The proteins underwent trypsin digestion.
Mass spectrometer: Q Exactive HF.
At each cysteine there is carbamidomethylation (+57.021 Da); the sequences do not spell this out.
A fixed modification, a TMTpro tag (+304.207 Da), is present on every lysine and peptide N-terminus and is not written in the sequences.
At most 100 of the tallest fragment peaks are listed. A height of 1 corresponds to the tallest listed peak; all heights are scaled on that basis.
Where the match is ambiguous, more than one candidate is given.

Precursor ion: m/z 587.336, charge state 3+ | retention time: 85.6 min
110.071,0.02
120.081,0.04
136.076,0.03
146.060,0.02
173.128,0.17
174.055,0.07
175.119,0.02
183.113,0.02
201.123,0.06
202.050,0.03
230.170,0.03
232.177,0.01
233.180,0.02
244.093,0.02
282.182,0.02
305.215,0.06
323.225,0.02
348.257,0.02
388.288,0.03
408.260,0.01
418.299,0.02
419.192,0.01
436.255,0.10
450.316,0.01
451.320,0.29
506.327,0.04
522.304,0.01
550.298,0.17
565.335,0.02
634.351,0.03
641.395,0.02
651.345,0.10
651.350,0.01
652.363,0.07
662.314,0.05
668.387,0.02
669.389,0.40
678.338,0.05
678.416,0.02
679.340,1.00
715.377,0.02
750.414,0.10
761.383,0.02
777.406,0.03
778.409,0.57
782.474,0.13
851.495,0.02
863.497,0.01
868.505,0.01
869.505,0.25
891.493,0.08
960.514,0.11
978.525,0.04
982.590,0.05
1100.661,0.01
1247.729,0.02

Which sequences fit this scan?
MNEVISLW(diox)K
How sure: probable, 90%

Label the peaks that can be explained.
173.128 internal IS-CO; 183.113 internal IS-H2O; 201.123 internal IS; 244.093 internal NE; 305.215 intact tag; 408.260 a1; 419.192 internal SLW(diox); 436.255 b1; 451.320 y1; 522.304 a2; 550.298 b2; 651.345 a3; 652.363 y2-NH3; 662.314 b3-NH3; 669.389 y2; 679.340 b3; 750.414 a4; 761.383 b4-NH3; 778.409 b4; 782.474 y3; 851.495 y4-H2O; 863.497 a5; 869.505 y4; 891.493 b5; 960.514 b6-H2O; 978.525 b6; 982.590 y5